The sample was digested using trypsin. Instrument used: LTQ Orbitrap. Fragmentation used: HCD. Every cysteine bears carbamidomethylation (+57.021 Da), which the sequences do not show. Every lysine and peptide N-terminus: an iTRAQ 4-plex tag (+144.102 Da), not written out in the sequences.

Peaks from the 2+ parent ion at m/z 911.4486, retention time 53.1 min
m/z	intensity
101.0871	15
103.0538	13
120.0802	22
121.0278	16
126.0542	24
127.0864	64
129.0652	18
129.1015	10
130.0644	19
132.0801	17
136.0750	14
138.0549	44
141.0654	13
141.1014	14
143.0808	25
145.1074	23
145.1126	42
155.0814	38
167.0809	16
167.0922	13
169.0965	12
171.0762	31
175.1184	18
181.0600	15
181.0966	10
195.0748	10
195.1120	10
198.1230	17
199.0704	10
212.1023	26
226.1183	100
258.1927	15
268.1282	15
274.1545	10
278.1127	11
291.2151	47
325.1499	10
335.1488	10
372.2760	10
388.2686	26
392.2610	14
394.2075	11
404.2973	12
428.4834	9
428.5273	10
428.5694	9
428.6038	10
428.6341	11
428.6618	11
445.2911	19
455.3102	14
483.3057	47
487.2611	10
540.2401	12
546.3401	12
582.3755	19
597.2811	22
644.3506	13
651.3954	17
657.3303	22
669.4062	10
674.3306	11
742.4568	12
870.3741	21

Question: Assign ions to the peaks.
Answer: 136.08 is imm Y | 145.11 is intact tag | 175.12 is y1 | 258.19 is b1 | 335.15 is y2 | 455.31 is a3 | 483.31 is b3 | 582.38 is b4 | 597.28 is y4 | 651.40 is b5-H2O | 669.41 is b5 | 870.37 is y7

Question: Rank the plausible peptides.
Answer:
- LPQVSPADSGEYVCR | confident

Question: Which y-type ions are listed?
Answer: y1, y2, y4 and y7.

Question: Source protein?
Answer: Basement membrane-specific heparan sulfate proteoglycan core protein (HSPG2, P98160), residues 2104 to 2118.